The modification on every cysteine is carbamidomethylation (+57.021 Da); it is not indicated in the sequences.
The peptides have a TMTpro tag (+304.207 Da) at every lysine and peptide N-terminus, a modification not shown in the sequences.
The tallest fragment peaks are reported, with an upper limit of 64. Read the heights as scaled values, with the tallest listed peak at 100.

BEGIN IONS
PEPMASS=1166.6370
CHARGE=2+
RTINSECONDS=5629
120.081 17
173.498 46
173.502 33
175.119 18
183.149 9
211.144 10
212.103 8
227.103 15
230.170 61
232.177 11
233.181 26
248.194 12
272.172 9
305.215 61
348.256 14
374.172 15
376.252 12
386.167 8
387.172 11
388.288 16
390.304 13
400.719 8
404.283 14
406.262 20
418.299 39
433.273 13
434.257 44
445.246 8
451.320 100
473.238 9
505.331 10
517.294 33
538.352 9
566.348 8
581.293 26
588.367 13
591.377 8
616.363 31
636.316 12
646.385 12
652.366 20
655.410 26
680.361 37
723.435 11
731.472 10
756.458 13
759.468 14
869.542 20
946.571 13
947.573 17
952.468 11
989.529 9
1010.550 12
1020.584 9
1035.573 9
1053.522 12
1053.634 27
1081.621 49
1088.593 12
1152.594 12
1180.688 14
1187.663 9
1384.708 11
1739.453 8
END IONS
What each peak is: 451.320 -> y1 +K, 655.410 -> y3 +GF, 756.458 -> y4 +T, 869.542 -> y5 +L, 1081.621 -> y7 +PD, 1180.688 -> y8 +V, 434.257 -> b1 +E, 581.293 -> b2 +M(ox), 680.361 -> b3 +V, 1053.522 -> b6 +PEF, 1152.594 -> b7 +V, 517.294 -> b2-CH4SO, 616.363 -> b3-CH4SO, 989.529 -> b6-CH4SO, 1088.593 -> b7-CH4SO, 1187.663 -> b8-CH4SO, 406.262 -> a1, 652.366 -> a3, 374.172 -> int PEF, 473.238 -> int VPEF, 120.081 -> imm F, 305.215 -> cleaved tag
Assignment: EM(ox)VPEFVVPDLTGFK
Match probability: 99%
Chemical formula: C96[13C]14H172N18[15N]4O30S | Explained intensity: 48% | Bond coverage: 10 of 14 | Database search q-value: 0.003 | Precursor neutral mass: 2331.259 Da | Order not fixed by the main ion series: P4-F6, P9-D10, G13-F14

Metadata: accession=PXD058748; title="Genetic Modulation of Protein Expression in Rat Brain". The sample analysed here came from Rattus norvegicus. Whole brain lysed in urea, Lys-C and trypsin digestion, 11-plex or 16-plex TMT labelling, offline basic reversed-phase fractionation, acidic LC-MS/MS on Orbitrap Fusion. The sample: material: whole brain. The digesting enzyme was trypsin. Fragmentation by HCD; spectra measured on Orbitrap Fusion.